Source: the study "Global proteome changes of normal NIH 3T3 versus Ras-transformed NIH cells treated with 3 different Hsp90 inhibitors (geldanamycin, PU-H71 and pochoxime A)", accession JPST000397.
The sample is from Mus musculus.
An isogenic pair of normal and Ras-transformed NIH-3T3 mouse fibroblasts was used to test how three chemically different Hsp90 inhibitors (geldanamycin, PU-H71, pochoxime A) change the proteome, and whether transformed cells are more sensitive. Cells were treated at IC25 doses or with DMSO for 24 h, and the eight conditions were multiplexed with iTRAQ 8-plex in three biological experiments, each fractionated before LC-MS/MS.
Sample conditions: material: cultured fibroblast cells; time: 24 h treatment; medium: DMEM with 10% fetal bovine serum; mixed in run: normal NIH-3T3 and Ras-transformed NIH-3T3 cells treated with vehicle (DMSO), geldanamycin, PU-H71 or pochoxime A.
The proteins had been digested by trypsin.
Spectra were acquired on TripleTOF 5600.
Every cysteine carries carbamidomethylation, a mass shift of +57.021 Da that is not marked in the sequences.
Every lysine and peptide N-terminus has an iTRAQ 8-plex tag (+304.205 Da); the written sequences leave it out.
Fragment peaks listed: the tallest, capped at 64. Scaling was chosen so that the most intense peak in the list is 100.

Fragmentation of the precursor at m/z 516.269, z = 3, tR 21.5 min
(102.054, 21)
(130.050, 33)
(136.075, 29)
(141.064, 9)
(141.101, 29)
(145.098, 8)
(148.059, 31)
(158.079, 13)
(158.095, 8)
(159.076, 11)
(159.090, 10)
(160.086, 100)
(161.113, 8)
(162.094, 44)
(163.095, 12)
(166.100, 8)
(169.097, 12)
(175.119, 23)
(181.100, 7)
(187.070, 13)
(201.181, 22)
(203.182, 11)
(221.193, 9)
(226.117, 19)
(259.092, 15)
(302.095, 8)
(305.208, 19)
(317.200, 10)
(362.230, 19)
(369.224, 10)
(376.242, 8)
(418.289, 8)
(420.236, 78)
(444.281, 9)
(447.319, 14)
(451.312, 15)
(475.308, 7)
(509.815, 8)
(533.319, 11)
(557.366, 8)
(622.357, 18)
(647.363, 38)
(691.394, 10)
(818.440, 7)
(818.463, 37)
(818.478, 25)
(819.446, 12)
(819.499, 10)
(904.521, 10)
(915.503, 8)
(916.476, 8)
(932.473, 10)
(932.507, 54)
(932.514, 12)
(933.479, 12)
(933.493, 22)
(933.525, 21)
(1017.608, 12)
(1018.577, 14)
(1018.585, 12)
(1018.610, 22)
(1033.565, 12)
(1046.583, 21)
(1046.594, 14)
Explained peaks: 148.059 is y1 +E, 818.463 is b4, 932.507 is b5 +N, 130.050 is y1-H2O, 259.092 is y2-H2O, 557.366 is b2-NH3, 904.521 is a5, 102.054 is immonium E
Top hit: RIEDNLPAGEE (0.90)
Modified residues: only the fixed ones
Elemental formula: C58[13C]7H107N18[15N]O24
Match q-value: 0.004
Source protein: Trafficking protein particle complex subunit 3 (Trappc3, O55013)
Protein's organism: Mus musculus
Residues whose order the peaks leave open: R1-D4, L6-E10